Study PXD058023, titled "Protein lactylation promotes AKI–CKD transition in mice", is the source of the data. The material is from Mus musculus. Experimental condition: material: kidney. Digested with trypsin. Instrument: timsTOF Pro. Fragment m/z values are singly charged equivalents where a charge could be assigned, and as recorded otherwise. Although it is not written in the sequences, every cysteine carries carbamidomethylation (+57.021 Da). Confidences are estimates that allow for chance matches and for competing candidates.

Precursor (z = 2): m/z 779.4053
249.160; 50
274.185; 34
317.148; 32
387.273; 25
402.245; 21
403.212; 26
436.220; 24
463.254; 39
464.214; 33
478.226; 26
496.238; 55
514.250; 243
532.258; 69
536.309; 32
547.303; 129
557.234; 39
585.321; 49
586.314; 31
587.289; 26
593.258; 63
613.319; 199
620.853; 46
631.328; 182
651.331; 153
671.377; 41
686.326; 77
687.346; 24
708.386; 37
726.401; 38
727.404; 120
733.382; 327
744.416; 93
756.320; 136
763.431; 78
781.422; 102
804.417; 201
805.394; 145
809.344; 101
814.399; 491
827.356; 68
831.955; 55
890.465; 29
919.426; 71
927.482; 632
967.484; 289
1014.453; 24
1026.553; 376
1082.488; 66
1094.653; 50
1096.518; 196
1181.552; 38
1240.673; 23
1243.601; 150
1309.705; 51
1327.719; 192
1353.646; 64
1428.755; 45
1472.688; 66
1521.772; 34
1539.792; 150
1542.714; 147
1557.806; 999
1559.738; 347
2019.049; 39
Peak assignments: 514.250 (b4-H2O), 532.258 (b4), 536.309 (y4), 613.319 (b5-H2O), 620.853 (y9²⁺), 631.328 (b5), 651.331 (y5), 726.401 (b6-H2O), 744.416 (b6), 814.399 (y6), 890.465 (b7-NH3), 927.482 (y7), 1026.553 (y8), 1240.673 (y9), 1309.705 (y10-H2O), 1327.719 (y10), 1428.755 (y11), 1557.806 (parent)
Rank 1: ETSK[+86.0368]VIYDFIEK (good)
PTMs: hydroxyisobutyrylation on K4
Elemental formula: C72H112N14O24
Monoisotopic mass: 1556.7974 Da
Intensity explained: 50%
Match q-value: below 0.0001
Protein: Actin nucleation-promoting factor WASL (Wasl, Q91YD9)
Protein positions: 247-258
Precursor neutral mass: 1556.796 Da